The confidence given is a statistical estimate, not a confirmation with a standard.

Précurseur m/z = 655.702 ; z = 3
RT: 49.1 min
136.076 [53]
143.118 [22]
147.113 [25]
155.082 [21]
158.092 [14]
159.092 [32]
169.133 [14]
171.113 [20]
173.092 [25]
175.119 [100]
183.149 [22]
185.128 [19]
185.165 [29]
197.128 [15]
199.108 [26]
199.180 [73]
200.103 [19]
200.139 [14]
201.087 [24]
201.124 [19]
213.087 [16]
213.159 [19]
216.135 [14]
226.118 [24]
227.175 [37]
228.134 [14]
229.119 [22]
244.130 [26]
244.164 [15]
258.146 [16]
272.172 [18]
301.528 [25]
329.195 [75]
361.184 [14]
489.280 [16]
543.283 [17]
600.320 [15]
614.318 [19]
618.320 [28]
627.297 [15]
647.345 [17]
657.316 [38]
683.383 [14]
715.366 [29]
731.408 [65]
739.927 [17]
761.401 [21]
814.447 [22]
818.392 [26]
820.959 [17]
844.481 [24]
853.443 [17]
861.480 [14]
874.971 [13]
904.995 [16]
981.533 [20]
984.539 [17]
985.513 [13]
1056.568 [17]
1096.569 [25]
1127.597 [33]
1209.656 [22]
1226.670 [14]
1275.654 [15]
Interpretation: [+57.0215]-VSDKLGVIDHLLEKADR - 0.90
Modified residues: carbamidomethylation on the N-terminus | Bond coverage: 13 of 16 | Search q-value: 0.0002 | Protein's organism: Streptomyces peucetius | Measured neutral mass: 1964.084 Da | Order not shown by the fragments: D3-K4, G6-V7, A15-D16
Fragment assignments: y1 (175.119) | y6 (731.408) | y5 (618.320) | b2 (244.130) | y9 (1096.569) | y7 (844.481) | b2-H2O (226.118) | y10 (1209.656) | y8 (981.533) | b9 (984.539) | y13++ (739.927) | y4 (489.280) | y16++ (904.995) | y5-H2O (600.320) | a2 (216.135) | y15++ (861.480) | y12++ (683.383) | y1-NH3 (158.092) | y3 (361.184)

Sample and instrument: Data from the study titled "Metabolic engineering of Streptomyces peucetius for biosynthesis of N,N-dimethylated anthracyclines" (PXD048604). The origin of the sample is Streptomyces peucetius subsp. caesius. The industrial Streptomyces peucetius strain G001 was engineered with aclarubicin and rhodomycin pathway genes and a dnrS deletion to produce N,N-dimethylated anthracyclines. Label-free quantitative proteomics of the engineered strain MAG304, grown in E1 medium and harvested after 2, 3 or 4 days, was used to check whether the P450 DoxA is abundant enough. Peptides were generated by digestion with trypsin. Spectra were recorded on Q Exactive HF using HCD fragmentation.